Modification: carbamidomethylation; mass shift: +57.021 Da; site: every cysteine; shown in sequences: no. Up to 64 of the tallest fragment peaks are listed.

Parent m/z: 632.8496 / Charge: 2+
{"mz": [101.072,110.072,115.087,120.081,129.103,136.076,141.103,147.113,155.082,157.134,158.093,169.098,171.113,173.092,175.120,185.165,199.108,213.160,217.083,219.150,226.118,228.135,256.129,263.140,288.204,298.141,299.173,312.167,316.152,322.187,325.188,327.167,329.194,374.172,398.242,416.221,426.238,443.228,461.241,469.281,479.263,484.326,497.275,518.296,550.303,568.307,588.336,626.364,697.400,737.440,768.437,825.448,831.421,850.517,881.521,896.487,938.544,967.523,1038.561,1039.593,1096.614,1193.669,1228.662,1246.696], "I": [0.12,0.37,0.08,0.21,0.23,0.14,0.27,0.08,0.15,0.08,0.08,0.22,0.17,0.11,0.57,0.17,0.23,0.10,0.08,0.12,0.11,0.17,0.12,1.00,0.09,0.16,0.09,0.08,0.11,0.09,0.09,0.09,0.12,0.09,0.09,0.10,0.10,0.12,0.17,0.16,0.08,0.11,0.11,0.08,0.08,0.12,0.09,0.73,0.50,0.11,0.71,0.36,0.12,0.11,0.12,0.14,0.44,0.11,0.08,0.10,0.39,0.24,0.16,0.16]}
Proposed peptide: APGTGLAAPLSPGR
Chance of being right: 0.90
PTMs: none
Calculated mass: 1263.6935 Da
Matched intensity: 50%
Backbone bonds with an ion: 10 of 13
Explained peaks:
141.103,a2
155.082,int. PG
158.093,y1-NH3
169.098,b2
171.113,int. GL
175.120,y1
226.118,b3
256.129,int. PGT
299.173,a4
312.167,y3-NH3
327.167,b4
329.194,y3
426.238,int. PGTGL
469.281,a6
479.263,b6-H2O
497.275,b6
550.303,b7-H2O
568.307,b7
588.336,y13-H2O^2
626.364,y6
697.400,y7
768.437,y8
881.521,y9
938.544,y10
1039.593,y11
1096.614,y12
1193.669,y13

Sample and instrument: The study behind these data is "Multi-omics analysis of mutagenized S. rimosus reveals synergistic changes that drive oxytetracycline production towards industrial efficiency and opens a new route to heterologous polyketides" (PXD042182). The material is from Streptomyces rimosus subsp. rimosus. Sample conditions: material: cells. Proteolytic enzyme: trypsin. The mass spectrometer was Q Exactive HF. Fragments with a clear isotope pattern were recalculated as singly charged ions.